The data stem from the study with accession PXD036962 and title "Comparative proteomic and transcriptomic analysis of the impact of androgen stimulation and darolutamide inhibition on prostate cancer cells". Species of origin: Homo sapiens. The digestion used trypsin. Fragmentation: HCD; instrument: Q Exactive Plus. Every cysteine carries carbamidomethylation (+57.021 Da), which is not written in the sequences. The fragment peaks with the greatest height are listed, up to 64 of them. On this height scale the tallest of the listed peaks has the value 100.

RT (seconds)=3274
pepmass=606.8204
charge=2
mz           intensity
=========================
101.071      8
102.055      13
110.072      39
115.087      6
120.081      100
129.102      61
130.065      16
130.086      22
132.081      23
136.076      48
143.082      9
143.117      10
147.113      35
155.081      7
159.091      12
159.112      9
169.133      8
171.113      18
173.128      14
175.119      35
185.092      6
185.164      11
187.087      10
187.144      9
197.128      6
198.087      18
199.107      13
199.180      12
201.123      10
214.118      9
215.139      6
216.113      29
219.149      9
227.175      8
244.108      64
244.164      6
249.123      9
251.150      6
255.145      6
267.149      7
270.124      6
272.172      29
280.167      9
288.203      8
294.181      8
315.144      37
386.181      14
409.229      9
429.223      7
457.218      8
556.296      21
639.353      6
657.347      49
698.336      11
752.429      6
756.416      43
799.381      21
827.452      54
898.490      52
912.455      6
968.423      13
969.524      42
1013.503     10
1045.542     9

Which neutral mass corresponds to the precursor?
Neutral mass: 1211.626 Da; formula: (m/z − 1.00728) × 2.

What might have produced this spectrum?
GWAAAVTFHPR
ID confidence: confident, 99%
Close rivals: nothing close

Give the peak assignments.
175.119: y1 +R, 272.172: y2 +P, 409.229: y3 +H, 756.416: y6 +VTF, 827.452: y7 +A, 898.490: y8 +A, 969.524: y9 +A, 244.108: b2 +GW, 315.144: b3 +A, 386.181: b4 +A, 457.218: b5 +A, 255.145: y2-NH3, 216.113: a2, 429.223: a5, 115.087: int(AA-CO), 143.082: int(AA), 143.117: int(AV-CO), 171.113: int(AV), 173.128: int(VT-CO), 201.123: int(VT), 214.118: int(AAA), 249.123: int(TF), 110.072: Imm-H, 120.081: Imm-F, 159.091: Imm-W

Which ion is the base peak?
Peak m/z 120.081 -> Imm-F: the immonium ion of phenylalanine.

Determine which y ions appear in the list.
y1, y2, y3, y6, y7, y8 and y9.

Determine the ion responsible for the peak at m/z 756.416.
That peak, m/z 756.416, is y6: the last 6 residues (VTFHPR), charge 1+.

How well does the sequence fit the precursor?
Calculation gives m/z 606.8173, hence an error of +5.2 ppm.